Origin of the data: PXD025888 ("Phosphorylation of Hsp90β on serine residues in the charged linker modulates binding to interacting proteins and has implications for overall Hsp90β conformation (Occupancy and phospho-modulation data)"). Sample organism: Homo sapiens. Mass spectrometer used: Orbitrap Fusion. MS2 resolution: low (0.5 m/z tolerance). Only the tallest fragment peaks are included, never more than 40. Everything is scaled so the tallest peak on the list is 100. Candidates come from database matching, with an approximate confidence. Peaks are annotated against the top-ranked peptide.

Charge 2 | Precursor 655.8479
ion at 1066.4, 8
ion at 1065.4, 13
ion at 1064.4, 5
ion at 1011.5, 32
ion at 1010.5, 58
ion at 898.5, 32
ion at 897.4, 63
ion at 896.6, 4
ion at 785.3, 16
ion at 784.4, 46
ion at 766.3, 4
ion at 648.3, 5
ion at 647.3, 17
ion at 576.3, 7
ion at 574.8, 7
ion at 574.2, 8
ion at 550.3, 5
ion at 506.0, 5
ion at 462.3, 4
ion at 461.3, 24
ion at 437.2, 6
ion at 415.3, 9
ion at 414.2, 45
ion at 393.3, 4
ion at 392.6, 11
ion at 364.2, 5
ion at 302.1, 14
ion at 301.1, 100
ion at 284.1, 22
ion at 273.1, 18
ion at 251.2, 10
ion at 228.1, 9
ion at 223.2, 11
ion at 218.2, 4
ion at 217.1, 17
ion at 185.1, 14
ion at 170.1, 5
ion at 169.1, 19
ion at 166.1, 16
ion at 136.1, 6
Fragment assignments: 185.1 is y1 | 273.1 is a2 | 284.1 is b2-NH3 | 301.1 is b2 | 392.6 is y6²⁺ | 414.2 is b3 | 415.3 is b3 isotope | 461.3 is y3 | 462.3 is y3 isotope | 506.0 is y8²⁺ | 574.2 is y9²⁺ | 576.3 is y4 | 647.3 is y5 | 648.3 is y5 isotope | 766.3 is y6-H2O | 784.4 is y6 | 785.3 is y6 isotope | 897.4 is y7 | 898.5 is y7 isotope | 1010.5 is y8 | 1011.5 is y8 isotope
Top hit: YHIIHADIYR[+10.0083]
Posterior probability: 99%
Calculated monoisotopic mass: 1309.6807 Da
Cleavages seen: 8 of 9
Species: Homo sapiens
Measured neutral mass: 1309.681 Da